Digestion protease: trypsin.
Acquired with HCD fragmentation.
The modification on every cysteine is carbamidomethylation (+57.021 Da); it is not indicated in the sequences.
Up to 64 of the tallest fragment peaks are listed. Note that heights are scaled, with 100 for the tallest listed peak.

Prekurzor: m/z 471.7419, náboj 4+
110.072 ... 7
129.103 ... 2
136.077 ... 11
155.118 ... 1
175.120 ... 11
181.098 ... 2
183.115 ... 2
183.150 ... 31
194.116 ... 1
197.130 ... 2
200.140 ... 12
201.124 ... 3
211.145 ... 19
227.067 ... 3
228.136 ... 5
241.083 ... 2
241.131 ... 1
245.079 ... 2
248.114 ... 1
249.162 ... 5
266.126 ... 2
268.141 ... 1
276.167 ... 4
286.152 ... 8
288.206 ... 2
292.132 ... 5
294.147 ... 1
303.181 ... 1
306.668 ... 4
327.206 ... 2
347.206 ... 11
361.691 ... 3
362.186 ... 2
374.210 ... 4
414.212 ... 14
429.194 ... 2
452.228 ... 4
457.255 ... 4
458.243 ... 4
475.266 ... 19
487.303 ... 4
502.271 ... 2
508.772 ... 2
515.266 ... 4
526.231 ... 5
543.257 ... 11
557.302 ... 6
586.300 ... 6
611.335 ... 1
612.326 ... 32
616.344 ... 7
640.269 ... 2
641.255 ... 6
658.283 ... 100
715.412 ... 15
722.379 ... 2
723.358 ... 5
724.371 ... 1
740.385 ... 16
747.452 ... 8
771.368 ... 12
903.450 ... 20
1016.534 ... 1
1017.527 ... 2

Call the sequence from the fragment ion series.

The precursor sits at m/z 471.7419 with charge 4+, so the neutral mass is 1882.938 Da.

From the C-terminus, the y series, with water plus one proton (19.018) as its origin:
y1 175.120: +156.102 = R
y2 276.167: +101.047 = T
y3 347.206: +71.039 = A
y4 475.266: +128.060 = Q
y5 612.326: +137.060 = H
y6 740.385: +128.059 = Q
y7 903.450: +163.065 = Y
y8 1016.534: +113.084 = L/I
Interval from the last y ion to the full peptide (MH+): 867.41 = a gap (residues unknown)

b series from the N-terminal end, starting value H+ (1.007):
b2 286.152: +285.145 = possibly E + R, or V + W (order not shown)
b3 414.212: +128.060 = Q
b4 543.257: +129.045 = E
b5 658.283: +115.026 = D
b6 771.368: +113.085 = L/I

Joining the ladders at b 771.368 and y 1016.534: 97.05 = P

The steps fix <gap 285.145>QEDLPLYQHQATR, where a mass stands for residues that they leave open. Each L may be isoleucine.

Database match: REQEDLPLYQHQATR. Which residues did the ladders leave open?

285.145 = RE (calculated 285.144)
Peptide mass: 1882.929 Da (calculated).

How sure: 0.99
Assigned peaks: 110.072: imm. H | 136.077: imm. Y | 175.120: y1 | 183.150: int. LP-CO | 211.145: int. LP | 227.067: int. ED-H2O | 245.079: int. ED | 266.126: int. QH | 268.141: b2-H2O | 276.167: y2 | 286.152: b2 | 292.132: int. YQ | 306.668: y5^2+ | 347.206: y3 | 361.691: y6-H2O^2+ | 362.186: y6-NH3^2+ | 374.210: int. PLY | 414.212: b3 | 429.194: int. YQH | 452.228: y7^2+ | 457.255: y4-H2O | 458.243: y4-NH3 | 475.266: y4 | 502.271: int. PLYQ | 508.772: y8^2+ | 526.231: b4-NH3 | 543.257: b4 | 557.302: y9^2+ | 612.326: y5 | 640.269: b5-H2O | 641.255: b5-NH3 | 658.283: b5 | 722.379: y6-H2O | 723.358: y6-NH3 | 740.385: y6 | 771.368: b6 | 903.450: y7 | 1016.534: y8